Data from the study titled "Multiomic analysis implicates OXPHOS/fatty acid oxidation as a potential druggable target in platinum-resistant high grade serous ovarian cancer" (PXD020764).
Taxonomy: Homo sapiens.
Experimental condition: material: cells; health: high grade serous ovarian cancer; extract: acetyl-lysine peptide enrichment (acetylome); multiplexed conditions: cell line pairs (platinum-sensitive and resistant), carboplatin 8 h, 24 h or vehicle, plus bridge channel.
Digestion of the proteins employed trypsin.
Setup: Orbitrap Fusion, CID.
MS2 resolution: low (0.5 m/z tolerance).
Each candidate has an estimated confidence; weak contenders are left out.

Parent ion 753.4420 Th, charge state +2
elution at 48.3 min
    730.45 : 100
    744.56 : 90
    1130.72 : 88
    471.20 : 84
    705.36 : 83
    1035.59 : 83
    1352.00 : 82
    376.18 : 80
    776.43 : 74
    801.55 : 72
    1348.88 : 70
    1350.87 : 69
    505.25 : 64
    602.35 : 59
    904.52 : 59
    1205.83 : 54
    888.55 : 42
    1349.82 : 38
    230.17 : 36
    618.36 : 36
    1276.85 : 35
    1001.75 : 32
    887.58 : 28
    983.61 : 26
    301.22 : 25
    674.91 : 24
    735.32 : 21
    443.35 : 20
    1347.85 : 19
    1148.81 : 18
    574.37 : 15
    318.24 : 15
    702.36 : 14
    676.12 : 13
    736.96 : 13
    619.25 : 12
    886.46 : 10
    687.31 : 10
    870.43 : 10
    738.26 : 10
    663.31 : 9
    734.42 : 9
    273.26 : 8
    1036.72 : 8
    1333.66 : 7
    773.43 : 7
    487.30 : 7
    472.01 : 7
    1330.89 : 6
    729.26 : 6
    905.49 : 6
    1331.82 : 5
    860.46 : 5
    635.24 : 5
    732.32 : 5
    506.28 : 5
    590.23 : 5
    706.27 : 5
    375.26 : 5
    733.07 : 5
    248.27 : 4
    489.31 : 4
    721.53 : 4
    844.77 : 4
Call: [+229.1629]-AK[+42.0106]MQASIEK[+229.1629], very high, 99%
Formula: C60[13C]8H118N14[15N]2O19S
Monoisotopic mass: 1504.8689 Da
Matched intensity: 71%
Protein's organism: Homo sapiens
Residues whose order the peaks leave open: none
What each peak is: 273.26 [a1], 301.22 [b1], 376.18 [y1], 443.35 [a2], 471.20 [b2], 472.01 [b2 isotope], 487.30 [y2-H2O], 505.25 [y2], 506.28 [y2 isotope], 574.37 [a3], 602.35 [b3], 618.36 [y3], 619.25 [y3 isotope], 687.31 [y4-H2O], 702.36 [a4], 705.36 [y4], 706.27 [y4 isotope], 730.45 [b4], 744.56 [parent-H2O(2+)], 773.43 [a5], 776.43 [y5], 801.55 [b5], 860.46 [a6], 870.43 [b6-H2O], 886.46 [y6-H2O], 887.58 [y6-NH3], 888.55 [b6], 904.52 [y6], 905.49 [y6 isotope], 983.61 [b7-H2O], 1001.75 [b7], 1035.59 [y7], 1036.72 [y7 isotope], 1130.72 [b8], 1205.83 [y8]